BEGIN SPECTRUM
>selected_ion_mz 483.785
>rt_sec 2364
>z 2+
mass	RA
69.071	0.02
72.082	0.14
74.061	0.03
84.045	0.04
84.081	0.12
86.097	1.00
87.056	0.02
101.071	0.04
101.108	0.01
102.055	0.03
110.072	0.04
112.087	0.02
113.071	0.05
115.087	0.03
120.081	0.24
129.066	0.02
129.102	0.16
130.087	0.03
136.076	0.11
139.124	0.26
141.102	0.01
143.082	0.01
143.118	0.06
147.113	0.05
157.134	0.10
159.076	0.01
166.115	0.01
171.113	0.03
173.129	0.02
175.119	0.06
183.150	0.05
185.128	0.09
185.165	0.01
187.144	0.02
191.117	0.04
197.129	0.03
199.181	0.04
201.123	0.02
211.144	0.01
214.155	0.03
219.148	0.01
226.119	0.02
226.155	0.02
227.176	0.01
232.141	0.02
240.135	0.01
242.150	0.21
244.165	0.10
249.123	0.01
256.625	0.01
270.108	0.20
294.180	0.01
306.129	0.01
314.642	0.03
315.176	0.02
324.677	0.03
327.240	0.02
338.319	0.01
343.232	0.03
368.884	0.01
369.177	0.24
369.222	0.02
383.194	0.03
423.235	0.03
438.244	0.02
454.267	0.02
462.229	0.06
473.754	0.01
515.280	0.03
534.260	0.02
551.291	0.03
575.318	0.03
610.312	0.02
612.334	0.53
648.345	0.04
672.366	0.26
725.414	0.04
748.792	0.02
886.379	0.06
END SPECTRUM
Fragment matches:
mz,ion
72.082,Imm-V
84.081,Imm-K-17
86.097,Imm-L/I
101.071,a2
101.108,Imm-K
129.066,b2
129.102,y1-18
130.087,y1-17
143.118,internal GI-28
147.113,y1
171.113,internal GI
183.150,internal IP-28
197.129,internal VP
199.181,internal II-28
211.144,internal IP
214.155,a3
226.155,y2-18
227.176,internal II
242.150,b3
244.165,y2
270.108,internal PD(cam)
343.232,y3
369.177,internal PD(cam)V
383.194,internal IPD(cam)
515.280,y4
612.334,y5
725.414,y6
Potential peptides:
- AGIIPD(cam)VPK - high
Chemical formula: C44H75N11O13; Monoisotopic mass: 965.5546 Da; Matched intensity: 60%; Bond coverage: 7 of 8; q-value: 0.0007; Source protein: Adenylate kinase (ADK1, Q5A4Q1); Protein positions: 24-32; Organism: Candida albicans; Measured neutral mass: 965.555 Da

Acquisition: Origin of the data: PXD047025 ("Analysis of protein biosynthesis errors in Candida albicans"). Species of origin: Candida albicans. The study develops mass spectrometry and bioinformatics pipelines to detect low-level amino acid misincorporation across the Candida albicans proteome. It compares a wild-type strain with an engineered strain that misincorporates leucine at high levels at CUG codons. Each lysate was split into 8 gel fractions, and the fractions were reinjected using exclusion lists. Recorded for this sample: strain: T0; genotype: wild type; material: cells; medium: YPD; time: exponential phase (OD 1.0-1.5). Cleavage enzyme: trypsin. Analysis was carried out on Q Exactive.